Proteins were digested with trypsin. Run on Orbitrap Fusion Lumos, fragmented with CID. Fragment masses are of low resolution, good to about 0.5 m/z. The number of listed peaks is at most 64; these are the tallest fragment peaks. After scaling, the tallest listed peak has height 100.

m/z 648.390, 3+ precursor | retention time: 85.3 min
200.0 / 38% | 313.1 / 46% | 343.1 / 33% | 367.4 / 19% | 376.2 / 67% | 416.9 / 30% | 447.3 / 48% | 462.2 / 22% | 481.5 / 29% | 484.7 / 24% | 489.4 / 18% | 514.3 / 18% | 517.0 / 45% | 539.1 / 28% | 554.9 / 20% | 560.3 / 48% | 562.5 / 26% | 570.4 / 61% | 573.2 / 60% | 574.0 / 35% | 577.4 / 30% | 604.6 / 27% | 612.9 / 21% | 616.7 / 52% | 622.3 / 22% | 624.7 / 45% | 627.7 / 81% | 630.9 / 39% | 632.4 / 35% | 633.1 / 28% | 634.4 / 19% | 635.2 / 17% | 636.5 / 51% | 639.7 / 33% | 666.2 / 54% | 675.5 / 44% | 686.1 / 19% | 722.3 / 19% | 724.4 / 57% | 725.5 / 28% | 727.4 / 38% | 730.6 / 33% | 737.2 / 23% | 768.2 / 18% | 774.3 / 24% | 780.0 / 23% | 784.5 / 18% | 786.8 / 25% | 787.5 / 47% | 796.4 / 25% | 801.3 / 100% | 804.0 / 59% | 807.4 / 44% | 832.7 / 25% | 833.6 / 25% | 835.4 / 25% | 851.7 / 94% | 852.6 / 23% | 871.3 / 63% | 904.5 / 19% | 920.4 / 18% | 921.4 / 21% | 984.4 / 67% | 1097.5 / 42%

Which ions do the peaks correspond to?
376.2: y1 +K[TMT6plex]
367.4: y2++ +K[TMT6plex]
517.0: y5++ +ADL
666.2: y8++ +GQI
730.6: y9++ +E
851.7: y11++ +EL
1097.5: b10
784.5: b12++ +LK[TMT6plex]
447.3: b8-H2O++
343.1: a3
481.5: y4++ or y9-H2O+++

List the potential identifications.
LQELEGQIADLK[TMT6plex]K[TMT6plex]
Conf.: 0.99

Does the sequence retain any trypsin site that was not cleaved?
Yes, 1: after K12.